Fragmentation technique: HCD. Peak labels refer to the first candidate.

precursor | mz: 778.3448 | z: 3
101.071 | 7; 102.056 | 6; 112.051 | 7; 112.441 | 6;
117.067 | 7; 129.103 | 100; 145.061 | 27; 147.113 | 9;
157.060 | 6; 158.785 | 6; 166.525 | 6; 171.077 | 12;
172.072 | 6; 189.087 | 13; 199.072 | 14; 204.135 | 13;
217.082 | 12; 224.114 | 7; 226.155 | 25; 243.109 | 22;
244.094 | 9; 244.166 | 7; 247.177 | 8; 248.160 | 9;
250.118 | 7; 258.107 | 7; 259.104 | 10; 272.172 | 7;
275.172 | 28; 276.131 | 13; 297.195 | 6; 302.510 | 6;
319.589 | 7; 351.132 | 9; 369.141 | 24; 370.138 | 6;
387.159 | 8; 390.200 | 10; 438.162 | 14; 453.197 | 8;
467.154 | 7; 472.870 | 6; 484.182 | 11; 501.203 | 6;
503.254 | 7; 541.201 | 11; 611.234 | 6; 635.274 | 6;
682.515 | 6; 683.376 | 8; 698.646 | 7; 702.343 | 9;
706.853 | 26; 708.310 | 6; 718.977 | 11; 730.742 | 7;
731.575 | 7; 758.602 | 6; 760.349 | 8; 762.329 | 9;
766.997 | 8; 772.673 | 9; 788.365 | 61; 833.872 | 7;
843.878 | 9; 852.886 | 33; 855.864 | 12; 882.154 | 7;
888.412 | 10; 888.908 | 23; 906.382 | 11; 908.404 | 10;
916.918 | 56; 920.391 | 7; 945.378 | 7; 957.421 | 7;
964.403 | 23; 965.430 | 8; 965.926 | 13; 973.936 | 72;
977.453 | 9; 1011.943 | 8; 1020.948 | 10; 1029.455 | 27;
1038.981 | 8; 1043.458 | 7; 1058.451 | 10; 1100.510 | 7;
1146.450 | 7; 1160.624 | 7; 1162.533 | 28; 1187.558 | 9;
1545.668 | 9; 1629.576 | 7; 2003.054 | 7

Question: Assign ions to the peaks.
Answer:
mz,ion
129.103,y1-H2O
973.936,y19^2
788.365,y15^2
916.918,y18^2
852.886,y16^2
1162.533,y11
275.172,y3
145.061,b2
1029.455,y20-NH3^2
243.109,int NQ
204.135,y2
965.926,y19-NH3^2 13C
541.201,b6-NH3
484.182,b5-NH3
259.104,b3
908.404,y18-NH3^2
390.200,y4
888.412,y17^2
977.453,y9
772.673,precursor-NH3^3
762.329,y7
147.113,y1
843.878,y16-H2O^2
244.094,int DQ
702.343,y13^2
387.159,b4
965.430,y19-NH3^2
117.067,a2
258.107,int GAE
101.071,imm(Q)
102.056,imm(E)
501.203,b5
172.072,int GN
370.138,b4-NH3

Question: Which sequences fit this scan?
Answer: SGNQNGAEGDQINASKNEEDAGK (secure)